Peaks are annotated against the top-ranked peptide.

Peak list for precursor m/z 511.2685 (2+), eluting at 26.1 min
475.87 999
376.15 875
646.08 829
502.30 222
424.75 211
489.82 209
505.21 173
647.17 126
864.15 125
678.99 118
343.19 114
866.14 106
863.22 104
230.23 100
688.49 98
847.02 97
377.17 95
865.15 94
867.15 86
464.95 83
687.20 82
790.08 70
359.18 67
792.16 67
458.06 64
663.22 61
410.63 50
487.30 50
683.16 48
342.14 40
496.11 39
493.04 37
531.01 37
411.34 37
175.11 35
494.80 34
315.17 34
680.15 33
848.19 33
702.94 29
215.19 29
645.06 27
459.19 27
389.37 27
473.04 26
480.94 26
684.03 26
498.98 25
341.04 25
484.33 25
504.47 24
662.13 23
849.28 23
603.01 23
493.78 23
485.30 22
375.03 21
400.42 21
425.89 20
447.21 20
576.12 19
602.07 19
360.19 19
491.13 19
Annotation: 376.15 y4, 678.99 y7 +GMD, 343.19 b1 +[TMT6plex]-I, 531.01 b3 +GM, 646.08 b4 +D, 790.08 b6 +GS, 847.02 b7 +G, 473.04 y5-H2O, 502.30 p-H2O²⁺, 377.17 y4 13C, 647.17 b4 13C, 680.15 y7 13C, 848.19 b7 13C
Ranked matches:
1) [TMT6plex]-IGMDGSGR (prob. 0.98)
Modifications: a TMT 6/10/11-plex tag on the N-terminus
Precursor error: -0.1 ppm
Matched intensity: 42%
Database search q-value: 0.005
Protein match: Prolow-density lipoprotein receptor-related protein 1 (Lrp1, Q91ZX7)
Location: 3174-3181
Species: Mus musculus
Measured neutral mass: 1020.522 Da
Order not shown by the fragments: G2-M3, G5-S6

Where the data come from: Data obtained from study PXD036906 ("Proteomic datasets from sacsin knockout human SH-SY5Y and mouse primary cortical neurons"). The sample analysed here came from Mus musculus. Proteins were digested with trypsin. Fragmentation mode: CID. The fragment scans are low resolution (about ±0.5 m/z).